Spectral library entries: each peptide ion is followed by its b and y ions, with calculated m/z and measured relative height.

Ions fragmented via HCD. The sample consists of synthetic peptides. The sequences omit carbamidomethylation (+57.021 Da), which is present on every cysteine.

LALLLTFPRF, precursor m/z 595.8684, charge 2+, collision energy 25
166.09|49 <y1>
185.13|34 <b2>
298.21|69 <b3>
322.19|3 <y2>
411.30|48 <b4>
419.24|22 <y3>
503.81|9 <y8^2+>
524.38|9 <b5>
566.31|35 <y4>
625.43|4 <b6>
667.36|97 <y5>
780.44|100 <y6>
893.52|40 <y7>
1006.61|20 <y8>
1077.65|7 <y9>

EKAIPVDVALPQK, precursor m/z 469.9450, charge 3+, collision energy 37
147.11|5 <y1>
186.62|1 <y3^2+>
243.16|1 <y4^2+>
258.14|27 <b2>
270.16|1 <b5^2+>
275.17|8 <y2>
328.21|1 <y6^2+>
329.18|12 <b3>
372.22|100 <y3>
377.21|1 <b7^2+>
442.27|19 <b4>
485.31|14 <y4>
540.33|2 <y10^2+>
556.35|16 <y5>
567.33|1 <b11^2+>
638.39|1 <b6>
655.41|5 <y6>
753.41|11 <b7>
770.44|9 <y7>
852.48|1 <b8>
869.51|1 <y8>

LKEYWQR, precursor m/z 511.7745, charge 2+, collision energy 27
175.12|4 <y1>
242.19|17 <b2>
303.18|3 <y2>
371.23|8 <b3>
455.23|47 <y6^2+>
489.26|9 <y3>
534.29|1 <b4>
652.32|26 <y4>
720.37|1 <b5>
781.36|100 <y5>
848.43|1 <b6>
909.46|6 <y6>

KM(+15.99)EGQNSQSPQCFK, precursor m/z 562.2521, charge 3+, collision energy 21
147.11|8 <y1>
276.14|2 <b2>
294.18|6 <y2>
340.17|32 <y5^2+>
352.66|12 <b6^2+>
383.68|25 <y6^2+>
396.17|50 <b7^2+>
405.18|7 <b3>
447.71|7 <y7^2+>
454.21|8 <y3>
460.20|25 <b8^2+>
462.20|2 <b4>
491.23|10 <y8^2+>
503.72|54 <b9^2+>
548.25|5 <y9^2+>
582.27|4 <y4>
590.26|16 <b5>
616.27|5 <b11^2+>
679.32|100 <y5>
696.29|2 <b12^2+>
704.30|18 <b6>
705.31|7 <y12^2+>
766.36|92 <y6>
769.82|6 <b13^2+>
791.34|13 <b7>
894.41|28 <y7>
919.39|9 <b8>
981.45|5 <y8>
1006.43|11 <b9>

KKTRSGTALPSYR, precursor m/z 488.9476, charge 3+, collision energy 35
129.10|74 <b2^2+>
175.12|31 <y1>
257.20|1 <b2>
261.64|30 <y4^2+>
318.18|1 <y5^2+>
338.18|2 <y2>
380.23|2 <b7^2+>
415.75|15 <b8^2+>
425.21|14 <y3>
472.29|19 <b9^2+>
522.27|100 <y4>
554.30|2 <y10^2+>
604.82|48 <y11^2+>
635.35|8 <y5>
668.87|97 <y12^2+>
706.39|3 <y6>
830.48|10 <b8>
943.57|6 <b9>
951.49|2 <y9>

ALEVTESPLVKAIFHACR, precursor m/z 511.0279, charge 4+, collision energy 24
185.13|64 <b2>
272.13|3 <y4^2+>
314.17|32 <b3>
335.15|1 <y2>
345.66|2 <y5^2+>
406.19|4 <y3>
413.24|8 <b4>
437.72|2 <y7^2+>
437.92|11 <y11^3+>
466.93|24 <y12^3+>
501.77|5 <y8^2+>
509.94|22 <y13^3+>
514.29|2 <b5>
543.25|5 <y4>
543.62|100 <y14^3+>
551.30|3 <y9^2+>
576.65|87 <y15^3+>
607.84|2 <y10^2+>
619.66|68 <y16^3+>
656.37|39 <y11^2+>
690.31|5 <y5>
699.89|40 <y12^2+>
764.41|26 <y13^2+>
803.40|2 <y6>
814.93|52 <y14^2+>
864.47|2 <y15^2+>
874.44|2 <y7>
1002.53|2 <y8>

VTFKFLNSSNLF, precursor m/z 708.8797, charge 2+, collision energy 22
166.09|13 <y1>
201.12|15 <b2>
279.17|43 <y2>
348.19|2 <b3>
393.21|8 <y3>
469.26|3 <b8^2+>
476.29|7 <b4>
480.25|6 <y4>
512.78|4 <b9^2+>
567.28|10 <y5>
569.80|51 <b10^2+>
608.82|13 <y10^2+>
623.36|9 <b5>
626.34|100 <b11^2+>
659.35|3 <y11^2+>
681.32|21 <y6>
736.44|41 <b6>
794.40|5 <y7>
850.48|20 <b7>
937.51|11 <b8>
941.47|7 <y8>
1024.55|15 <b9>
1069.57|5 <y9>
1138.59|76 <b10>
1216.64|12 <y10>
1251.67|8 <b11>
1317.68|2 <y11>

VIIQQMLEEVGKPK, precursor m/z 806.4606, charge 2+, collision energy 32
147.11|9 <y1>
213.16|100 <b2>
244.17|65 <y2>
326.24|13 <b3>
372.26|8 <y3>
429.28|29 <y4>
528.35|26 <y5>
582.36|11 <b5>
643.84|8 <y11^2+>
657.39|13 <y6>
700.38|35 <y12^2+>
713.40|10 <b6>
786.44|28 <y7>
899.52|38 <y8>
1030.56|62 <y9>
1158.62|54 <y10>
1286.68|40 <y11>
1399.76|32 <y12>

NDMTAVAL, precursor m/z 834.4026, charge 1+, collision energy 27
203.14|14 <y2>
230.08|52 <b2>
302.21|10 <y3>
361.12|70 <b3>
462.17|62 <b4>
533.20|100 <b5>
632.27|85 <b6>
703.31|33 <b7>

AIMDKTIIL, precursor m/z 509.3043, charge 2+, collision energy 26
132.10|37 <y1>
185.13|42 <b2>
245.19|21 <y2>
316.17|2 <b3>
387.21|2 <b7^2+>
417.24|4 <y7^2+>
431.20|3 <b4>
443.76|2 <b8^2+>
473.79|2 <y8^2+>
559.29|5 <b5>
587.41|3 <y5>
660.34|10 <b6>
773.42|58 <b7>
833.48|100 <y7>
886.51|37 <b8>

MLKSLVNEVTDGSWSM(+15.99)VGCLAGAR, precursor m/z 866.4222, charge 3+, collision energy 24
175.12|16 <y1>
246.16|7 <y2>
303.18|28 <y3>
374.21|19 <y4>
487.30|8 <y5>
507.79|5 <b9^2+>
519.25|20 <y10^2+>
612.29|24 <y11^2+>
644.33|10 <b12^2+>
647.33|17 <y6>
672.41|9 <b6>
704.35|100 <y7>
792.35|15 <y15^2+>
803.42|47 <y8>
841.88|6 <y16^2+>
915.50|11 <b8>
947.46|7 <b17^2+>
950.45|23 <y9>
963.43|5 <y18^2+>
1014.57|14 <b9>
1037.49|47 <y10>
1223.57|12 <y11>
1230.64|11 <b11>
1374.69|12 <b13>

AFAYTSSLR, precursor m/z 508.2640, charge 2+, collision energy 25
175.12|2 <y1>
219.11|49 <b2>
290.15|27 <b3>
363.69|1 <y6^2+>
375.24|5 <y3>
453.21|1 <b4>
462.27|19 <y4>
472.75|4 <y8^2+>
563.31|40 <y5>
726.38|49 <y6>
797.42|100 <y7>
944.48|2 <y8>